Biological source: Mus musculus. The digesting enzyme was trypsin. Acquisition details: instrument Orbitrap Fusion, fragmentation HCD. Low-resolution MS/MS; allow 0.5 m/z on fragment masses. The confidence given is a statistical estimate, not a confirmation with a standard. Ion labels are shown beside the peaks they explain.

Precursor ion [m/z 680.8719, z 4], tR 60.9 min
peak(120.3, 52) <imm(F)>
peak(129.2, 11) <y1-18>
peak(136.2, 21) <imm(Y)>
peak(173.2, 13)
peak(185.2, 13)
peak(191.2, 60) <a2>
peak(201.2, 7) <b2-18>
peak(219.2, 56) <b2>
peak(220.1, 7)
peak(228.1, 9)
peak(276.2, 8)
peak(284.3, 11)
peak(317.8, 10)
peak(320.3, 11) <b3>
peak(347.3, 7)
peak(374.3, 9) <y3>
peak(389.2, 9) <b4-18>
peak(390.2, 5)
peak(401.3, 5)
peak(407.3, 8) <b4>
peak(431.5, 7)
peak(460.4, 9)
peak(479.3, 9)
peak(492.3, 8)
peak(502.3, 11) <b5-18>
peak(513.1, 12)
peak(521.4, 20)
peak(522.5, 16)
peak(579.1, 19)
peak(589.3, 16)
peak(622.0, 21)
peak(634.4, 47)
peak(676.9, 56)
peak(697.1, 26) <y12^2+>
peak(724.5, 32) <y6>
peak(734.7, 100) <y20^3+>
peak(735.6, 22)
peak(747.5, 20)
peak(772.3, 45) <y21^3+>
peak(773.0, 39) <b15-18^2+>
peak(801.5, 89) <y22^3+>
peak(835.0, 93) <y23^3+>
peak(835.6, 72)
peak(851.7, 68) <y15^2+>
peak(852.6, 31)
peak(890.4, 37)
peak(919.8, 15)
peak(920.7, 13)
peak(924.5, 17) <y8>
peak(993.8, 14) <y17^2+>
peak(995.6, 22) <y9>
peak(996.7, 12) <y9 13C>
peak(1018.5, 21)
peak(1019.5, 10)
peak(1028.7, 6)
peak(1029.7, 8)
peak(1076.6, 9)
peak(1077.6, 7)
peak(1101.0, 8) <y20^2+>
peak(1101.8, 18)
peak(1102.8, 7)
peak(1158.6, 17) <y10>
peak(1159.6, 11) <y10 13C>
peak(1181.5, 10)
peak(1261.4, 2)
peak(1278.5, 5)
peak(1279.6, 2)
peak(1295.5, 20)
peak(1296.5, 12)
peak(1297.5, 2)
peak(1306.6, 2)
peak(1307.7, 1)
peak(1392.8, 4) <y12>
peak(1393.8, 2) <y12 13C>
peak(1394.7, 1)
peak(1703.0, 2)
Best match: FATSLGSAFHPVLPHYATVPRPLNK 0.99
Molecular formula: C128H194N34O32
Calculated monoisotopic mass: 2719.4598 Da
Bonds covered: 12 of 24
Species: Mus musculus
Order taken from the database: F1-A2, G6-A8, F9-H10, P11-L13, P14-H15, T18-V19, P20-P22, L23-K25